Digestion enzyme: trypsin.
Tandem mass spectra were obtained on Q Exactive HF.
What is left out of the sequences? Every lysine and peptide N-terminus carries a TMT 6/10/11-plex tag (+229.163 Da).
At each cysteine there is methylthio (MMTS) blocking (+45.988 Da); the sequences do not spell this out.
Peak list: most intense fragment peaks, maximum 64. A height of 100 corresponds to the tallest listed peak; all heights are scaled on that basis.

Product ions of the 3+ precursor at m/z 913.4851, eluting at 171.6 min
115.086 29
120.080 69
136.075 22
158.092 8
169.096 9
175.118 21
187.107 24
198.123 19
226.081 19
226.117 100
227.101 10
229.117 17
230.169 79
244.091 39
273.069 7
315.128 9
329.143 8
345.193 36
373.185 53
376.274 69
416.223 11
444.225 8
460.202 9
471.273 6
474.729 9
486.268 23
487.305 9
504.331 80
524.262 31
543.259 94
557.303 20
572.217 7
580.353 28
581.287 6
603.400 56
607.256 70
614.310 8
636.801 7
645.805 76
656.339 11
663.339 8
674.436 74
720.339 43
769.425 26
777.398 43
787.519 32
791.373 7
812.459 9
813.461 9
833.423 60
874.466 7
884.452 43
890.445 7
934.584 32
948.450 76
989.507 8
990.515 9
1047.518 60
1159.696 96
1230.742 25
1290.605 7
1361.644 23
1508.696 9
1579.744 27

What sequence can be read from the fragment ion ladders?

Precursor: m/z 913.4851; charge: 3+; neutral mass: 2737.433 Da.

Stepping through the y ions from the C-terminus, beginning from water plus a proton (19.018):
y1 376.274: +357.256 = K(+229.16)
y2 504.331: +128.057 = Q
y3 603.400: +99.069 = V
y4 674.436: +71.036 = A
y5 787.519: +113.083 = L/I
y6 934.584: +147.065 = F
y8 1159.696: +225.112 = possibly P + Q (order not shown)
y9 1230.742: +71.046 = A
From the last y ion to the whole peptide (MH+): 1507.70 = an unread stretch

b series, read from the N-terminus, starting from a proton (1.007):
b1 345.193: +344.186 = D with the terminal +229.16
b3 607.256: +262.063 = possibly C(+45.99) + L/I, or D + M(+15.99), or M + M (order not shown)
b4 720.339: +113.083 = L/I
b5 833.423: +113.084 = L/I
b6 948.450: +115.027 = D
b7 1047.518: +99.068 = V
b9 1290.605: +243.087 = possibly D + Q, or E + N, or G + W (order not shown)
b10 1361.644: +71.039 = A
b11 1508.696: +147.052 = F
b12 1579.744: +71.048 = A

The steps fix D(262.063 Da)LLDV(243.087 Da)AFA(225.112 Da)FLAVQK, where a mass stands for residues that they leave open. I and L are not distinguished.

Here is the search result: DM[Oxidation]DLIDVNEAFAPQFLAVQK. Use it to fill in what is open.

M[Oxidation]D weighs 262.062, for the gap of 262.063.
NE weighs 243.086, for the gap of 243.087.
PQ weighs 225.111, for the gap of 225.112.
Total: 2737.440 Da calculated, 2737.433 Da from the precursor.

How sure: 99%
Peak labels: 120.080 -> imm. F, 169.096 -> internal AP, 198.123 -> internal PQ-CO, 226.081 -> internal NE-H2O, 226.117 -> internal PQ, 229.117 -> internal DL, 230.169 -> intact tag, 244.091 -> internal NE, 315.128 -> internal NEA, 329.143 -> internal DVN, 345.193 -> b1+, 373.185 -> internal PQF, 376.274 -> y1+, 444.225 -> internal FAPQ, 486.268 -> internal PQFL, 487.305 -> y2-NH3+, 504.331 -> y2+, 543.259 -> b3-CH4SO+, 557.303 -> internal PQFLA, 580.353 -> y8++, 603.400 -> y3+, 607.256 -> b3+, 656.339 -> b4-CH4SO+, 674.436 -> y4+, 720.339 -> b4+, 769.425 -> b5-CH4SO+, 787.519 -> y5+, 833.423 -> b5+, 884.452 -> b6-CH4SO+, 934.584 -> y6+, 948.450 -> b6+, 1047.518 -> b7+, 1159.696 -> y8+, 1230.742 -> y9+, 1290.605 -> b9+, 1361.644 -> b10+, 1508.696 -> b11+, 1579.744 -> b12+